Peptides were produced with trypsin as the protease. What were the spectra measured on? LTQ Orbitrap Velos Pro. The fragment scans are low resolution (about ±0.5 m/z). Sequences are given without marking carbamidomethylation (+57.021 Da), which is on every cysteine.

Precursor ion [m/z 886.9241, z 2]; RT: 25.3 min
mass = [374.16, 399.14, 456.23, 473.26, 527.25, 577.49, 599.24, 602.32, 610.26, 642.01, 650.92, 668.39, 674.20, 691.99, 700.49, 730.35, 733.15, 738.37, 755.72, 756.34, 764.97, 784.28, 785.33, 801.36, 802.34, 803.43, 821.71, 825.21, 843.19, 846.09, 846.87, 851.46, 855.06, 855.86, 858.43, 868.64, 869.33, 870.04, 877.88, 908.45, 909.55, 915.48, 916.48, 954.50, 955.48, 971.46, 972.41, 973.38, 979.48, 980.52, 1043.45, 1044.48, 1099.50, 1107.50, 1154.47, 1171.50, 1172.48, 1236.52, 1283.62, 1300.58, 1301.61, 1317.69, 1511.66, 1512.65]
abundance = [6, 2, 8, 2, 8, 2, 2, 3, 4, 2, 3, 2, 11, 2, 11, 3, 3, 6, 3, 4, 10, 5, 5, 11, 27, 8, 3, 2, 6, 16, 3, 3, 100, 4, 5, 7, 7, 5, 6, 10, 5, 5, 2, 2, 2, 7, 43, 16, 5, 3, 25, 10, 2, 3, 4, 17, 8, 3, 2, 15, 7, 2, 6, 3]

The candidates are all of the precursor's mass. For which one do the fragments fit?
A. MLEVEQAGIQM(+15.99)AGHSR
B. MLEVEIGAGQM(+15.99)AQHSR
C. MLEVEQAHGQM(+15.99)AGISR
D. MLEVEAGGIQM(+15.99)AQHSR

Choice A, MLEVEQAGIQM(+15.99)AGHSR. Matched ions (b and y): 25 for A, 14 for B, 15 for C and 15 for D.

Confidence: firm, 99%
Peaks accounted for: y9 (972.41); y7 (802.34); y10 (1043.45); y11 (1171.50); y9 M+1 (973.38); y12 (1300.58); b7 (801.36); y6 (674.20); y13²⁺ (700.49); y10 M+1 (1044.48); y14²⁺ (764.97); y5 (527.25); y11 M+1 (1172.48); y7 M+1 (803.43); y4 (456.23); b9 (971.46); y12 M+1 (1301.61); prec-H2O²⁺ (877.88); b3 (374.16); y8 (915.48); b8 (858.43); y7-NH3 (785.33); y11-NH3 (1154.47); b5 (602.32); b6 (730.35); y12²⁺ (650.92); y3 (399.14); y8 M+1 (916.48); b4 (473.26); y12-NH3 (1283.62); b12 (1317.69); b10 (1099.50)